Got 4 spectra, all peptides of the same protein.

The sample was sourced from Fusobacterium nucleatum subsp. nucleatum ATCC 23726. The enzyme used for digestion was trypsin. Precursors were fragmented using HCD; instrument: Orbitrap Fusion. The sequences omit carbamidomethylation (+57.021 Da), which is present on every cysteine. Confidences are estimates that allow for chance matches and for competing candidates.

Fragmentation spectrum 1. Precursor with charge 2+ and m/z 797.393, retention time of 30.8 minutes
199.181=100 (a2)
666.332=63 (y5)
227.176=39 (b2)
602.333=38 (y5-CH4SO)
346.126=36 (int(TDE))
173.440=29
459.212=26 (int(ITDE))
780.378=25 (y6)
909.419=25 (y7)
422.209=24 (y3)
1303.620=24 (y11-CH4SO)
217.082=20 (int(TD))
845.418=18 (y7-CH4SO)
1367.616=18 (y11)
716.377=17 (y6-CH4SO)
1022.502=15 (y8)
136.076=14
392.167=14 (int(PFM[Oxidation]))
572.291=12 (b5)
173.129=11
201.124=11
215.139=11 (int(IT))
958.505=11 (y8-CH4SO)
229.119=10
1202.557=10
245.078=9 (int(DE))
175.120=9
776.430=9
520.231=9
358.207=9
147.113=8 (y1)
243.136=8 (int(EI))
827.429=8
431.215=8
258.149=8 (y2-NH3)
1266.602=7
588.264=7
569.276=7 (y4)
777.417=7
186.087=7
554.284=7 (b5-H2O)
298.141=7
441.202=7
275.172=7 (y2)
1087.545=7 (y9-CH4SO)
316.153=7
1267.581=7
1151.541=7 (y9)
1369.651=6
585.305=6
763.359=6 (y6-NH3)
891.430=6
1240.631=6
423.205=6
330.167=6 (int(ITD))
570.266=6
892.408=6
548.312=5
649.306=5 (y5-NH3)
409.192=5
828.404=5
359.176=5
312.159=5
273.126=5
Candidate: IITDEIENPFM[Oxidation]QK - 99%

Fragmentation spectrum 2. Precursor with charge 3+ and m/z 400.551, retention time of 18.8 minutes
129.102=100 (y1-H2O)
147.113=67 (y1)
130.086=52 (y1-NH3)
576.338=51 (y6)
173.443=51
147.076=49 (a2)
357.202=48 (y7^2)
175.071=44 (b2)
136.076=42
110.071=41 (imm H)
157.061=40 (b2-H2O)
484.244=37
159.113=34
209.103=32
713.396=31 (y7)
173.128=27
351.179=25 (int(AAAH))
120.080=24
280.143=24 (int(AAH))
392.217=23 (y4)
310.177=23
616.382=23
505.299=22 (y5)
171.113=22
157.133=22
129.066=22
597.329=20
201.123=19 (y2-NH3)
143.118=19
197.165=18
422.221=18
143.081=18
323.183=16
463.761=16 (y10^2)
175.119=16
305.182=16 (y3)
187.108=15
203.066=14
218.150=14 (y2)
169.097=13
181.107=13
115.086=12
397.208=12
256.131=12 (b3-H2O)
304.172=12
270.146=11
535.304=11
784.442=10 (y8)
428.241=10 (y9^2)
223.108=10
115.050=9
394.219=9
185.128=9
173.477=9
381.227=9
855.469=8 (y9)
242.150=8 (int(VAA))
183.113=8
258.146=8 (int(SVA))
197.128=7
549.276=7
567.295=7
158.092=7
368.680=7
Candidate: SSVAAAHALSSAK - 99%

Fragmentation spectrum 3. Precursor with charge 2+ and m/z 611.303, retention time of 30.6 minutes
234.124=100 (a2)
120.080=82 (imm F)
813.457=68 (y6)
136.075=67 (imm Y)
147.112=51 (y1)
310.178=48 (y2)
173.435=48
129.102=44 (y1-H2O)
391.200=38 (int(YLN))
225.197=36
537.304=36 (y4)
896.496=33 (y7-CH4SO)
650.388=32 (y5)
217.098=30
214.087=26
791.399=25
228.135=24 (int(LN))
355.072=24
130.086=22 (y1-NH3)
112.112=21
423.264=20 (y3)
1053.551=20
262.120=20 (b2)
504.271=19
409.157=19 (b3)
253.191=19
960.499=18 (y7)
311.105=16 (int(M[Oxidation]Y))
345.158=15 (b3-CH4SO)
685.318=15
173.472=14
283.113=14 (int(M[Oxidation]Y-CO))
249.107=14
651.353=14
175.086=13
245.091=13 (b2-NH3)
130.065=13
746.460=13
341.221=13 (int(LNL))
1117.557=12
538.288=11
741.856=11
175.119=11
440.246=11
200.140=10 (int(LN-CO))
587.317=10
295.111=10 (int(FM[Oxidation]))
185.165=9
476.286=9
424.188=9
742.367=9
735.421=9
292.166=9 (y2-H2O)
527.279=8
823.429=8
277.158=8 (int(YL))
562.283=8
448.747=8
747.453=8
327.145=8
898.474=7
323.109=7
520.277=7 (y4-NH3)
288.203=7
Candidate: NFM[Oxidation]YLNLYK - 99%

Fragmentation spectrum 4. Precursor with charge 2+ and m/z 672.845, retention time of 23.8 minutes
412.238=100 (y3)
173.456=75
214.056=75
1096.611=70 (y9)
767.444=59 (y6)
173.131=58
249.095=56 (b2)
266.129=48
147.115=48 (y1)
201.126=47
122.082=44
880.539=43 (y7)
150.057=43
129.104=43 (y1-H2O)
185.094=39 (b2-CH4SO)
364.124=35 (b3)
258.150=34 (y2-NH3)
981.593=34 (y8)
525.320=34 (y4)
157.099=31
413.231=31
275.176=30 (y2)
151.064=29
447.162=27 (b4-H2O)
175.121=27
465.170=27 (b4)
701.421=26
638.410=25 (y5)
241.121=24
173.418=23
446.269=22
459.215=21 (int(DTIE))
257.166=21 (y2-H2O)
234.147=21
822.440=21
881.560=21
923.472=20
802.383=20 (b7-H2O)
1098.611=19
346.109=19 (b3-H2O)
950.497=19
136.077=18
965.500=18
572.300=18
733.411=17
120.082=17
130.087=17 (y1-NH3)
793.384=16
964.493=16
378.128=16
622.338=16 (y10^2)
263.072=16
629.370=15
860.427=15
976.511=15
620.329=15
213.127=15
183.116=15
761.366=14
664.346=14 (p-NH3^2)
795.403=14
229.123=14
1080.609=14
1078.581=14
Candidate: TM[Oxidation]DTIELIHQK - 99%

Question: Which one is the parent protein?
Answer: arsenite-transporting ATPase (HMPREF0397_1651, D5REL6).

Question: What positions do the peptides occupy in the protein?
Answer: SSVAAAHALSSAK (16-28), TMDTIELIHQK (184-194), NFMYLNLYK (227-235), IITDEIENPFMQK (246-258).

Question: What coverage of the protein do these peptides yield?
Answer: They cover 46 of 396 residues (12%).